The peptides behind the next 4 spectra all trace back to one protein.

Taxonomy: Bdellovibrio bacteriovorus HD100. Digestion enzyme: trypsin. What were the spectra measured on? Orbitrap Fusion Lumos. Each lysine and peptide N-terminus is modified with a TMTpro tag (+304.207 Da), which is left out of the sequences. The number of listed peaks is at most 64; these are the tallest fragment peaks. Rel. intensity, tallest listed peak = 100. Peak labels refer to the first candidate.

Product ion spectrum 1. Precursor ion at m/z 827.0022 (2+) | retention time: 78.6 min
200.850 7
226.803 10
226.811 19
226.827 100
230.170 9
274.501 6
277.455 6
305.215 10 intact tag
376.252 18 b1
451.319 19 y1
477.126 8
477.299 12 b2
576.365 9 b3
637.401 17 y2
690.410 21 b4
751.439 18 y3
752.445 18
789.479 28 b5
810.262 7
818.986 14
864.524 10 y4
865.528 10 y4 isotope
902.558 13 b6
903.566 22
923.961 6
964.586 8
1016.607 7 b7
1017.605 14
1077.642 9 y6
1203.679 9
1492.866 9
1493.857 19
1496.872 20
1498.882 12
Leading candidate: ATVNVLNWK - 0.99

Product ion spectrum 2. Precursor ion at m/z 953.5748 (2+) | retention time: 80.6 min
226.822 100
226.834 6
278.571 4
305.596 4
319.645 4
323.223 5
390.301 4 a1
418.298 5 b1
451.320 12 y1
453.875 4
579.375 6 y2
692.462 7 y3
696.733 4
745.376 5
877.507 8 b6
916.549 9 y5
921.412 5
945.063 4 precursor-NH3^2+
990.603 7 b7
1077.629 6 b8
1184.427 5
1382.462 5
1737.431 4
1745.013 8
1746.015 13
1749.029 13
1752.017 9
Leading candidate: LGLSMALSHLQK - 0.99

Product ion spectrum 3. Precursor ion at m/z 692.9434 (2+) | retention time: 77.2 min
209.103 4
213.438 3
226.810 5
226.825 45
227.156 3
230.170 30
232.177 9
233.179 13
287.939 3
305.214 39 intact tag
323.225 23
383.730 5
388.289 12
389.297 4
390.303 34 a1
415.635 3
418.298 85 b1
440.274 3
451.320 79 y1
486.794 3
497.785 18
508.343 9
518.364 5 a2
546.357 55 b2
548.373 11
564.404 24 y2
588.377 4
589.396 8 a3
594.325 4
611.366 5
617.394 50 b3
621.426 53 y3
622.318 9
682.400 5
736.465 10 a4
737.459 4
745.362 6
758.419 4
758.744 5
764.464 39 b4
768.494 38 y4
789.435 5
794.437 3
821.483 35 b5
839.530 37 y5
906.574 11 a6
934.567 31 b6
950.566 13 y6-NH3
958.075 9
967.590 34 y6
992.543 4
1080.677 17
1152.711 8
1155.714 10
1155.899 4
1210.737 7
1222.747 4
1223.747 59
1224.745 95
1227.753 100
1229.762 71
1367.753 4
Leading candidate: LQAFGLK - 0.99

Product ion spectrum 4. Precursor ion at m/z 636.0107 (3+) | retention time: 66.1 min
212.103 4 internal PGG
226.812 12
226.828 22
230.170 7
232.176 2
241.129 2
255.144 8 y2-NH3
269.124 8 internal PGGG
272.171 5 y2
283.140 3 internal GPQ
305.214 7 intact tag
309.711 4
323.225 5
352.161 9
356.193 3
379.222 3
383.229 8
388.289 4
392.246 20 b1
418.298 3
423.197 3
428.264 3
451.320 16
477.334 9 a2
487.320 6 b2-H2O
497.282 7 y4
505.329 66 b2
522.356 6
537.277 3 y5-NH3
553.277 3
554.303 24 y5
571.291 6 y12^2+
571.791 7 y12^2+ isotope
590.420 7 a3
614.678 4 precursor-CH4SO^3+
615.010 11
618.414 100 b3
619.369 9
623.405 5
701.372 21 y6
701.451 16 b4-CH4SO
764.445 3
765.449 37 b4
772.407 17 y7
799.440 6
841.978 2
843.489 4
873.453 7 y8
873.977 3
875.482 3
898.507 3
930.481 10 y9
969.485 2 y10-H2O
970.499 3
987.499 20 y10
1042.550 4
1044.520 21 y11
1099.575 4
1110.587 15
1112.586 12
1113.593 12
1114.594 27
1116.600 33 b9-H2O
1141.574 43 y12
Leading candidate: SILM[Oxidation]PGGGTAFGPQPR - 0.99

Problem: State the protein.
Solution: Large ribosomal subunit protein uL4 (rplD, P61061).

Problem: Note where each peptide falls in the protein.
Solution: ATVNVLNWK (2-10), SILMPGGGTAFGPQPR (80-95), LGLSMALSHLQK (108-119), LQAFGLK (142-148).

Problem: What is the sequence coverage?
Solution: 44/209 residues (21%).